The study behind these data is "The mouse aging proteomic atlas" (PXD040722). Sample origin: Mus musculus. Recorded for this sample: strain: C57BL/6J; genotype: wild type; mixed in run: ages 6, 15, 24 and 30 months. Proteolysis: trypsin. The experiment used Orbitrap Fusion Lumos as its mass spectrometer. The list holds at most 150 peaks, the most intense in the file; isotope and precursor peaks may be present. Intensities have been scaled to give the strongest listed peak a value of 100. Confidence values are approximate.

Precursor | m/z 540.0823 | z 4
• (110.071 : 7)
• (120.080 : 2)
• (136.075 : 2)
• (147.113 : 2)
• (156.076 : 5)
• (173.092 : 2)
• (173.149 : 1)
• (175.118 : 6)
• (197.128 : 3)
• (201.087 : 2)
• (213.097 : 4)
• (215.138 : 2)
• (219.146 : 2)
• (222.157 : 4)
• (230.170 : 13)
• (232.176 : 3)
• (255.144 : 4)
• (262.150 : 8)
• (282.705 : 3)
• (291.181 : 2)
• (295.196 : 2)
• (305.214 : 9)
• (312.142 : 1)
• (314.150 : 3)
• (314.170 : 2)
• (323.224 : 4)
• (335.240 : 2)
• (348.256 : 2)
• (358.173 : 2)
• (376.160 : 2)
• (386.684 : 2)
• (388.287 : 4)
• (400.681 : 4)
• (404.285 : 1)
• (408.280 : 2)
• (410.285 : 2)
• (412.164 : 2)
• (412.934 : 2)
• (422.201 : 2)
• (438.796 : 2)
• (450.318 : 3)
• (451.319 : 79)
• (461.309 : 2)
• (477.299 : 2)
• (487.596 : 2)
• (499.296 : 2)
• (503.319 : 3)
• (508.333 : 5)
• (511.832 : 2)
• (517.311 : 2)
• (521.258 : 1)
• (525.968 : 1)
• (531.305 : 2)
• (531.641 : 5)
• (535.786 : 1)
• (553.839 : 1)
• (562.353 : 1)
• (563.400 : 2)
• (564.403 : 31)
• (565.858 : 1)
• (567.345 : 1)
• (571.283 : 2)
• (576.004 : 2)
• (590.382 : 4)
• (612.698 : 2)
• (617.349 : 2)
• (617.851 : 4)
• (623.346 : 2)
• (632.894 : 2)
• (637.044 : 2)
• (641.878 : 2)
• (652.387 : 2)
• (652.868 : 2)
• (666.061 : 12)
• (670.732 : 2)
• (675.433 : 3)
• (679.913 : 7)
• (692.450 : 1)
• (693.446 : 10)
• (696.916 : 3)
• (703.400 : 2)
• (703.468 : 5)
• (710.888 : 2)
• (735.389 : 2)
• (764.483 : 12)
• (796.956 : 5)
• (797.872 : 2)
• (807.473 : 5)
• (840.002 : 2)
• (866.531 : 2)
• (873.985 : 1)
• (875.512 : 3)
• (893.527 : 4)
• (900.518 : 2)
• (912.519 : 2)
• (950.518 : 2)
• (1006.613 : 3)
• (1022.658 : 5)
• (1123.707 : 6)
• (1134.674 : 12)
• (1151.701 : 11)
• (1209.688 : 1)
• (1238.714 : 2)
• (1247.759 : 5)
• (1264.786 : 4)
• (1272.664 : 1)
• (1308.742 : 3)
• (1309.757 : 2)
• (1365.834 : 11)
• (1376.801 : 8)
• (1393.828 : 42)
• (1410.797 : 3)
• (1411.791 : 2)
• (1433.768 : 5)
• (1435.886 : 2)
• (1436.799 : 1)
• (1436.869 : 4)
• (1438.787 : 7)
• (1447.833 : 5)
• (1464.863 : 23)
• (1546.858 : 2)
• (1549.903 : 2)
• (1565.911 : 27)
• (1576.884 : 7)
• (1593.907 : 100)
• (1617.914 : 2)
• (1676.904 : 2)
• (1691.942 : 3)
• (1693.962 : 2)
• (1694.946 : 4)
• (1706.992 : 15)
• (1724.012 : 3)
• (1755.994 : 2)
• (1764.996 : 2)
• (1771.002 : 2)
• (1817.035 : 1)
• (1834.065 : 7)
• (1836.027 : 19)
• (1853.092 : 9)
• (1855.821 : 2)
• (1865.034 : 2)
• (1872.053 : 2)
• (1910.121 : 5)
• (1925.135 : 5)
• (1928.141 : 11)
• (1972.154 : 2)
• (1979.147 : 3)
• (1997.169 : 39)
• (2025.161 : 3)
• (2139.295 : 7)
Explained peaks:
173.092: internal EA-CO
201.087: internal EA
282.705: y2++
305.214: tag ion
314.170: internal IEA
438.796: b2-NH3++
451.319: y1
503.319: b3-NH3++
511.832: b3++
562.353: internal K(tmtpro)E
564.403: y2
567.345: b4-H2O++
632.894: b5++
675.433: y3-H2O
693.446: y3
764.483: y4
840.002: y9-H2O++
875.512: y5-H2O
893.527: y5
1006.613: y6
1022.658: b3
1123.707: a4
1134.674: b4-NH3
1151.701: b4
1247.759: b5-NH3
1264.786: b5
1365.834: a6
1376.801: b6-NH3
1393.828: b6
1436.869: a7
1447.833: b7-NH3
1464.863: b7
1565.911: a8
1576.884: b8-NH3
1593.907: b8
1706.992: b9
Putative peptide: (tmtpro)-RK(tmtpro)EEIEAEIK(tmtpro) 99%
Mass error: +0.7 ppm; Intensity explained: 54%; Cleavages seen: 7 of 9; Source protein: 26S proteasome non-ATPase regulatory subunit 9 (Psmd9, Q9CR00); Protein positions: 29-38; Taxon: Mus musculus; Order not shown by the fragments: R1-E3